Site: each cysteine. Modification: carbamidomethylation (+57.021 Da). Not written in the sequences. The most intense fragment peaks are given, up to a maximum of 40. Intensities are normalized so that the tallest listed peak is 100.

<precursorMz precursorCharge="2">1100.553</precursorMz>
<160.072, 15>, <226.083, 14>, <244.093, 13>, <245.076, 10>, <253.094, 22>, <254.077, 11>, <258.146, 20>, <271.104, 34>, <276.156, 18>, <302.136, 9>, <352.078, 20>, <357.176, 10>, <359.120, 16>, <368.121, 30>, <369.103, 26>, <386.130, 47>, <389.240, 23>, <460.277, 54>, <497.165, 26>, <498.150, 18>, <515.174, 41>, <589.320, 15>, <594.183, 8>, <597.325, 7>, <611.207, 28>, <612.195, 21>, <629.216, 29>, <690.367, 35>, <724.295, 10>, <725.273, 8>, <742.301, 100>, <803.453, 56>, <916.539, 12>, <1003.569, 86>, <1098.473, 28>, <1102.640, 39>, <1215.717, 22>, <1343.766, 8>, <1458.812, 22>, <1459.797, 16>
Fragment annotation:
- 276.156: y2
- 389.240: y3
- 460.277: y4
- 589.320: y5
- 690.367: y6
- 803.453: y7
- 916.539: y8
- 1003.569: y9
- 1102.640: y10
- 1215.717: y11
- 1458.812: y13
- 271.104: b2
- 386.130: b3
- 515.174: b4
- 629.216: b5
- 742.301: b6
- 1098.473: b9
- 258.146: y2-H2O
- 253.094: b2-H2O
- 254.077: b2-NH3
- 368.121: b3-H2O
- 369.103: b3-NH3
- 497.165: b4-H2O
- 498.150: b4-NH3
- 611.207: b5-H2O
- 612.195: b5-NH3
- 724.295: b6-H2O
- 725.273: b6-NH3
- 244.093: internal-QD
- 245.076: internal-DE
- 302.136: internal-TEA
- 357.176: internal-ENI
- 359.120: internal-DEN
Best hit: [Formyl]-NQDENIDQLVSILTEALEK
Match confidence: 30%
Not ruled out: none close

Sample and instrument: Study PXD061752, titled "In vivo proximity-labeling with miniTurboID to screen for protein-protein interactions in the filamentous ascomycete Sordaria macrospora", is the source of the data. Species of origin: Sordaria macrospora. Protease: trypsin. The experiment used Q Exactive HF as its mass spectrometer. These are deconvoluted peaks, so an ion of higher charge, the precursor included, can appear at its 1+ m/z.